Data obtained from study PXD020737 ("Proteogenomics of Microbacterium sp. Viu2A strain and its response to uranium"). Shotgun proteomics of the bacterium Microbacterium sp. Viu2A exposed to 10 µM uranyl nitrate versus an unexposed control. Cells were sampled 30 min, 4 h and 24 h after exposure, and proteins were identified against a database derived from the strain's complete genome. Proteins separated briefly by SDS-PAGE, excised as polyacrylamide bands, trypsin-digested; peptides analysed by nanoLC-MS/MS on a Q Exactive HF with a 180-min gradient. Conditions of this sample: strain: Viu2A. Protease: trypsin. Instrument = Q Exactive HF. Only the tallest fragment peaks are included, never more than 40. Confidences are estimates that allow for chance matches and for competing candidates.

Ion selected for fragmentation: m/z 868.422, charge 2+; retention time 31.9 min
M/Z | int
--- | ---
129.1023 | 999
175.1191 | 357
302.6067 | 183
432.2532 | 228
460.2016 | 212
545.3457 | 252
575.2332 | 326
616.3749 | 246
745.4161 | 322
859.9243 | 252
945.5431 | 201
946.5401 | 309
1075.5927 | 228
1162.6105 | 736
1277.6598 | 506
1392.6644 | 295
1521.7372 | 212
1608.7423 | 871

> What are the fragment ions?
175.1191 y1 | 575.2332 b5 | 745.4161 y6 | 545.3457 y4 | 859.9243 p-NH3++ | 616.3749 y5 | 432.2532 y3 | 460.2016 b4 | 945.5431 y8

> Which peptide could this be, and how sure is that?
KSEDDSESIEALKER, 99%

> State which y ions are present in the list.
y1, y3, y4, y5, y6 and y8.

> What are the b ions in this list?
b4 and b5.